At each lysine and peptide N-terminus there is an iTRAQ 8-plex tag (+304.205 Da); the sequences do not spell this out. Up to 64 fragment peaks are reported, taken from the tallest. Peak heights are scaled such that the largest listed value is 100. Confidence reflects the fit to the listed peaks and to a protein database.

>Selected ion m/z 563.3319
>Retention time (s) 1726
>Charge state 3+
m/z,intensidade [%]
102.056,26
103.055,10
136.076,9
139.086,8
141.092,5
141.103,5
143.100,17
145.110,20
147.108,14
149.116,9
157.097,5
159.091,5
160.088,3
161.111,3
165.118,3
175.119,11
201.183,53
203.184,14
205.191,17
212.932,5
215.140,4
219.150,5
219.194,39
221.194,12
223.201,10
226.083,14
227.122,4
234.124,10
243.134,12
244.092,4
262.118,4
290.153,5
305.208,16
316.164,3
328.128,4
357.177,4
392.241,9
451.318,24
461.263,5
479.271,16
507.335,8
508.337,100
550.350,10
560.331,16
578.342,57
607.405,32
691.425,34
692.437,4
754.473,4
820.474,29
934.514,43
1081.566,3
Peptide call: SSVLENFVGK
Reliability: 99%
Chemical formula: C62[13C]14H126N18[15N]2O22; Theoretical neutral mass: 1686.9766 Da; Explained intensity: 61%; Bond coverage: 9 of 9
Assigned peaks: 102.056 imm. E | 157.097 internal VG | 215.140 internal LE-CO | 226.083 internal EN-H2O | 234.124 internal NF-CO | 243.134 internal LE | 244.092 internal EN | 262.118 internal NF | 305.208 tag ion | 357.177 internal LEN | 392.241 b1 | 451.318 y1 | 461.263 b2-H2O | 479.271 b2 | 508.337 y2 | 550.350 a3 | 560.331 b3-H2O | 578.342 b3 | 607.405 y3 | 691.425 b4 | 754.473 y4 | 820.474 b5 | 934.514 b6 | 1081.566 b7

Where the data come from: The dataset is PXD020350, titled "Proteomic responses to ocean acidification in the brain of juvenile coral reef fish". The analysed material came from Acanthochromis polyacanthus. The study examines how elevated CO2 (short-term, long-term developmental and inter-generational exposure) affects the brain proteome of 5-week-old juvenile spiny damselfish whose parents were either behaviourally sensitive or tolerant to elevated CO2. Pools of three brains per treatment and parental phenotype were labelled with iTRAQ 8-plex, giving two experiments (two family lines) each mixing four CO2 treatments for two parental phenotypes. Conditions of this sample: material: whole brain; time: juvenile, 5 weeks old; extract: protein, tryptic peptides, SCX fractionated; mixed channels: control and elevated CO2 (short-term, long-term, inter-generational) for sensitive and tolerant parental phenotypes. Proteins were subjected to digestion with trypsin. The mass spectrometer used for acquisition was Q Exactive HF.